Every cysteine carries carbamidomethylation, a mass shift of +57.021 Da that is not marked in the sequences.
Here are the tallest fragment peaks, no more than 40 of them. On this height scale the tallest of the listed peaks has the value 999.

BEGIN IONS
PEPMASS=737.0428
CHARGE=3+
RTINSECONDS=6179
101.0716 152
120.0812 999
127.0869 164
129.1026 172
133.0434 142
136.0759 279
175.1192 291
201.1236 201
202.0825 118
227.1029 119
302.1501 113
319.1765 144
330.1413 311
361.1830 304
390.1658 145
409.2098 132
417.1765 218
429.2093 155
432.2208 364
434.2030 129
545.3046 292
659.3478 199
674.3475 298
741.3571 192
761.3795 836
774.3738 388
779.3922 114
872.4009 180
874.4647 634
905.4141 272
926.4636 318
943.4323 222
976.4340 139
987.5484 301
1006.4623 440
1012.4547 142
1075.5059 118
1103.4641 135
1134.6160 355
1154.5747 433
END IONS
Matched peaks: 101.0716 is immonium Q; 120.0812 is immonium F; 136.0759 is immonium Y; 175.1192 is y1; 201.1236 is int IS; 202.0825 is b2; 227.1029 is int PE; 302.1501 is a3; 330.1413 is b3; 361.1830 is y3; 390.1658 is int PEY; 429.2093 is b4; 432.2208 is y4; 545.3046 is y5; 674.3475 is y6; 761.3795 is y7; 874.4647 is y8; 976.4340 is b9; 987.5484 is y9; 1075.5059 is b10; 1134.6160 is y10
Likeliest peptide: SNQVSAPEYVFLISELAGER
Est. probability: 0.99
Not ruled out: n/a
Chemical formula: C98H153N25O33; Monoisotopic mass: 2208.1063 Da; Error: +0.1 ppm; Protein: Protein strawberry notch homolog 2 (SBNO2, Q9Y2G9); Residues: 844-863; Observed mass: 2208.107 Da; Residues whose order the peaks leave open: S1-N2, S5-Y9, G18-E19
Probable second peptide in the scan: DIFHDLMACVTMDNLQER, 3+, precursor 736.67. Ions: 659.3478 is y5; 741.3571 is b6; 774.3738 is y6; 872.4009 is b7; 905.4141 is y7; 943.4323 is b8; 1006.4623 is y8; 1103.4641 is b9

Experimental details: organism=Homo sapiens. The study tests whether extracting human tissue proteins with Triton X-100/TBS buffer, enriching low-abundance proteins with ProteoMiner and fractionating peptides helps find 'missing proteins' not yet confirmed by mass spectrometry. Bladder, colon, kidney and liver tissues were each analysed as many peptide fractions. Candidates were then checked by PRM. Sample details: material: kidney tissue; method: LC-MS/MS, Q Exactive HF. Digestion protease: trypsin. Fragmentation by HCD.